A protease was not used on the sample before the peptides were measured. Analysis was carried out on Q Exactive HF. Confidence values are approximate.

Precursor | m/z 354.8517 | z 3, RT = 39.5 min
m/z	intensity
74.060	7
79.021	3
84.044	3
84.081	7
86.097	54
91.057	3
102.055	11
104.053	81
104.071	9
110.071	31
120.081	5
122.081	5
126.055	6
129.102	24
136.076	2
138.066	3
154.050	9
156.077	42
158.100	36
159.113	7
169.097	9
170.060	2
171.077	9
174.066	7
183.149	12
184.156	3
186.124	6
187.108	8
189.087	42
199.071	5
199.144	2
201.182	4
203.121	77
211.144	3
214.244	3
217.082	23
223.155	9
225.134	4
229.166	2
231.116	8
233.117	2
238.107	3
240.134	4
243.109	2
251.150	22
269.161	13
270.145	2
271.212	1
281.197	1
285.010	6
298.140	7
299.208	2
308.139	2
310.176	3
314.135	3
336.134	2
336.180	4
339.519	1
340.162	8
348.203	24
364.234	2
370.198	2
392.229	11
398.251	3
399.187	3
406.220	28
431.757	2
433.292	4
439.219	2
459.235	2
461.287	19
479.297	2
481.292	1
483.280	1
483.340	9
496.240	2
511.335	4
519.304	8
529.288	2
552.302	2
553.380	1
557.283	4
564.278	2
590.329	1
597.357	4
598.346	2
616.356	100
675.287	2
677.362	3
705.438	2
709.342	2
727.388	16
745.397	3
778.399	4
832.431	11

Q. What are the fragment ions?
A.
ion	m/z
y(1)	156.077
y(2)	269.161
y(3)	406.220
y(4)	519.304
y(5)	616.356
y(6)	745.397
y(7)	832.431
b(2)	231.116
y(1)-H2O	138.066
y(2)-H2O	251.150
y(6)-H2O	727.388
a(2)	203.121
VS-CO internal	159.113
VS-H2O internal	169.097
PI-CO internal	183.149
VS internal	187.108
SE-CO internal	189.087
SE-H2O internal	199.071
PI internal	211.144
SE internal	217.082
SEP internal	314.135
PIH internal	348.203
IHI internal	364.234
PIHI internal	461.287
imm E-H2O	84.044
imm L/I	86.097
imm E	102.055
imm M	104.053
imm H	110.071

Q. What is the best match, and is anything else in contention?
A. MVSEPIHIH, 99%

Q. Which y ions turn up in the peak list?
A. y1, y2, y3, y4, y5, y6 and y7.

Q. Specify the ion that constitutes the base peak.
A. At m/z 616.356 the ion is y(5), which denotes the last 5 residues (PIHIH), charge 1+.

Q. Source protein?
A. Inositol hexakisphosphate and diphosphoinositol-pentakisphosphate kinase 2 (PPIP5K2, O43314, Homo sapiens), residues 951 to 959.